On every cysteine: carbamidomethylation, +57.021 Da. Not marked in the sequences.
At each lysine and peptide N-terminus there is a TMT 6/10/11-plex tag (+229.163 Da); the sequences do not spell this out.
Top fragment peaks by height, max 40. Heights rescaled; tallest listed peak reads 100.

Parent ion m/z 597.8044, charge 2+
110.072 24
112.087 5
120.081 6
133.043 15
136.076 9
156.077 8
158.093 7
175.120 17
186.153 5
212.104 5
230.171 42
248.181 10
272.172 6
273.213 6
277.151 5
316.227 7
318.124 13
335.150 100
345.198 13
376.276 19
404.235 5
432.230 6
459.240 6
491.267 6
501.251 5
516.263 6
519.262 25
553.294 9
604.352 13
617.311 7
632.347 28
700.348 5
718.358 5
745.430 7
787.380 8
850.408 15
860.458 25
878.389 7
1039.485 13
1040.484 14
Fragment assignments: R-NH3 immonium (112.09), C(cam) immonium (133.04), y1-NH3 (158.09), y1 (175.12), cleaved tag (230.17), y2-NH3 (318.12), y2 (335.15), b1 (345.20), a2 (404.24), b2 (432.23), a3 (491.27), b3-H2O (501.25), b3 (519.26), a4 (604.35), b4 (632.35), b5 (745.43), y7 (850.41), b6 (860.46)
Peptide: N(deam)SSLIDCR
Confidence: 99%
Mods: deamidation on N1 | Formula: C45[13C]4H84N13[15N]O18S | From protein: GDNF family receptor alpha-3 (Gfra3, O35118) | Protein positions: 92-99 | Neutral mass: 1193.594 Da

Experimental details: The sample was taken from Mus musculus. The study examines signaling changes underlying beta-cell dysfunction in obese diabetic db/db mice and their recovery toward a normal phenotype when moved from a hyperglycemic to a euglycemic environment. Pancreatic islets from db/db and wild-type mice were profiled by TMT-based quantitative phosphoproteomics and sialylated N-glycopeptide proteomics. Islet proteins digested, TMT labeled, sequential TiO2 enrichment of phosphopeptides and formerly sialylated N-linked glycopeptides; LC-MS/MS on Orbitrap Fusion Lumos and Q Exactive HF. Recorded for this sample: strain: C57BL/6J; material: pancreatic islets.